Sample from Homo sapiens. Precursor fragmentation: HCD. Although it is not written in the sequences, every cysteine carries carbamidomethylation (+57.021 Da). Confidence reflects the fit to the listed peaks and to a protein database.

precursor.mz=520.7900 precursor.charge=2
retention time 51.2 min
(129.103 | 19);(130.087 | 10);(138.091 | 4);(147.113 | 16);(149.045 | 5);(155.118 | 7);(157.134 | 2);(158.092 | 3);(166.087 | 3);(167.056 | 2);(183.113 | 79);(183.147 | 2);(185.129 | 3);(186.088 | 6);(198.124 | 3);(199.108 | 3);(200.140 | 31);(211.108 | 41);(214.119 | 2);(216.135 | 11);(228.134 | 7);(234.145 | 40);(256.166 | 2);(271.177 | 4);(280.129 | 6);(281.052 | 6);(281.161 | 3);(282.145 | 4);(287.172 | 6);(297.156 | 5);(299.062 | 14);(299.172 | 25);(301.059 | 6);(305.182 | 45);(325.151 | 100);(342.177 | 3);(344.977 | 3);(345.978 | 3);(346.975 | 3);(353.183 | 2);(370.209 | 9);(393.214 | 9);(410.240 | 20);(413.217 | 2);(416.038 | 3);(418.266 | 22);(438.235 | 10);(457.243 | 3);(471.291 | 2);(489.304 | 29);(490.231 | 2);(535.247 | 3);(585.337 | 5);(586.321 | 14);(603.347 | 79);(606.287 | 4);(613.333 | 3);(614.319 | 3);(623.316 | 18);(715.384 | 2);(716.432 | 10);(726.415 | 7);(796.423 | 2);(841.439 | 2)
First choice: (-17.03)-QVNINALASK - confident
Mods: cyclisation to pyroglutamate on the N-terminus
Elemental formula: C45H77N13O15
Precursor error: -0.7 ppm
Share of listed intensity explained: 85%
Bond coverage: 8 of 9
Species: Homo sapiens
Precursor neutral mass: 1039.565 Da
Assigned peaks: y1 at 147.113, y2 at 234.145, y3 at 305.182, y4 at 418.266, y5 at 489.304, y6 at 603.347, y7 at 716.432, b2 at 211.108, b3 at 325.151, b4 at 438.235, b6 at 623.316, y1-H2O at 129.103, y1-NH3 at 130.087, y2-H2O at 216.135, y3-H2O at 287.172, y5-H2O at 471.291, y6-H2O at 585.337, y6-NH3 at 586.321, b5-NH3 at 535.247, b6-NH3 at 606.287, a2 at 183.113, a3 at 297.156, a4 at 410.240, int AL-CO at 157.134, int NA-CO at 158.092, int AL at 185.129, int NA at 186.088, int NI-CO at 200.140, int VN at 214.119, int NI at 228.134, int ALA at 256.166, int INA at 299.172, int NIN at 342.177, int NALA at 370.209, int NINA at 413.217